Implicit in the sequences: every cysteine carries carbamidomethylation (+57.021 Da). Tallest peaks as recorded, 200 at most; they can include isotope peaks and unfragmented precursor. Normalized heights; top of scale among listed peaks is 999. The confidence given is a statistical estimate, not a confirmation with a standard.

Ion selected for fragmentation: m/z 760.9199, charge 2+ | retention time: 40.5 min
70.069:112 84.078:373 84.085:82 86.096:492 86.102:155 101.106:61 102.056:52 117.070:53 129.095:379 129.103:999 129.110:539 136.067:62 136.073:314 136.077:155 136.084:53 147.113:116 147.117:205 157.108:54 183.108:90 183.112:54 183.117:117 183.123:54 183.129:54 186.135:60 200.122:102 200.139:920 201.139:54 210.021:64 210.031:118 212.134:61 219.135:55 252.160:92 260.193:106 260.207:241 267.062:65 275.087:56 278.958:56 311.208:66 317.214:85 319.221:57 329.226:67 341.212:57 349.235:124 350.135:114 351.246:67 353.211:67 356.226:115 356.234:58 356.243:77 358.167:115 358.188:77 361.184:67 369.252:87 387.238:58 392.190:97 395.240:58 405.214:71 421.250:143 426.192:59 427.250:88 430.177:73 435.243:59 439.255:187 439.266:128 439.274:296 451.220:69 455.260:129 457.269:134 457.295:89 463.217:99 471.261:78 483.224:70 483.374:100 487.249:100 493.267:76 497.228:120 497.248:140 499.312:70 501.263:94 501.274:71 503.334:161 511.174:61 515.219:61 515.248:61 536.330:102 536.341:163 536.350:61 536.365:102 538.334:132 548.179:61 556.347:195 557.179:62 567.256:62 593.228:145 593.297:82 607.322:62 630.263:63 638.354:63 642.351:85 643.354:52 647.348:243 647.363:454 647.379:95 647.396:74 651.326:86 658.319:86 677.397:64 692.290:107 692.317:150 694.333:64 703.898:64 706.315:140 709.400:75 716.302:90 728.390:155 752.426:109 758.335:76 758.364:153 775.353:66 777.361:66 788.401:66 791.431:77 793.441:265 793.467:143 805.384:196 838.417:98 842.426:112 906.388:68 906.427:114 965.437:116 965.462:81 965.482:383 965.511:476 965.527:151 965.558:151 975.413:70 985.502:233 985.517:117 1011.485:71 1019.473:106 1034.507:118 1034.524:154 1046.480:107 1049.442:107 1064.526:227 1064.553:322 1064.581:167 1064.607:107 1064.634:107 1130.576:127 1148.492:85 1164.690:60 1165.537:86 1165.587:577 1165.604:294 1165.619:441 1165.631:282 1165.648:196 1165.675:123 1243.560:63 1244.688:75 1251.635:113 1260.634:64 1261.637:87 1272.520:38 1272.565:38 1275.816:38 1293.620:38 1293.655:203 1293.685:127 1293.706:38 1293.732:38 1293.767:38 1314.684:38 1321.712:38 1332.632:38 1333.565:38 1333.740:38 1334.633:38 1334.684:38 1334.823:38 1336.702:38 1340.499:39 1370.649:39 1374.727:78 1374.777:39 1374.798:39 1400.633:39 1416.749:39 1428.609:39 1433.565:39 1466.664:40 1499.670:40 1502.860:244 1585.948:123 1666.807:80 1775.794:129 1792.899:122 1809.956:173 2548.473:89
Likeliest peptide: NLKTVGDAADYILK
Confidence: firm, 99%
Mods: none
Molecular formula: C68H113N17O22
Theoretical neutral mass: 1519.8246 Da
Cleavages seen: 9 of 13
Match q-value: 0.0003
Source protein: Acyl carrier protein (acpP, A0A2U8NSV4)
Species: Streptomyces globisporus
Neutral mass: 1519.825 Da
Annotated peaks: y1 at 147.113; y2 at 260.193; y4 at 536.341; y7 at 793.441; y9 at 965.482; y10 at 1064.553; y11 at 1165.604; y12 at 1293.685; y12 2+ at 647.363; y13 2+ at 703.898; b3 at 356.226; b4 at 457.269; b5 at 556.347; b7 at 728.390; b10 at 985.502; b12 at 1261.637; b13 at 1374.727; y1-H2O at 129.103; y12-H2O 2+ at 638.354; b4-H2O at 439.266; b5-H2O at 538.334; a2 at 200.139; int. ADY at 350.135; int. ADYI at 463.217; immonium L/I at 86.096; immonium K at 101.106; immonium Y at 136.077

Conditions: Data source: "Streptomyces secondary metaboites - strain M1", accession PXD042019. Source species: Streptomyces globisporus. Conditions of this sample: strain: M1 (rhizosphere isolate); material: mycelium (intracellular proteins); time: 3 days; extract: tryptic/Lys-C peptides of TCA-precipitated protein. Proteins were proteolysed with trypsin. Run on TripleTOF 5600.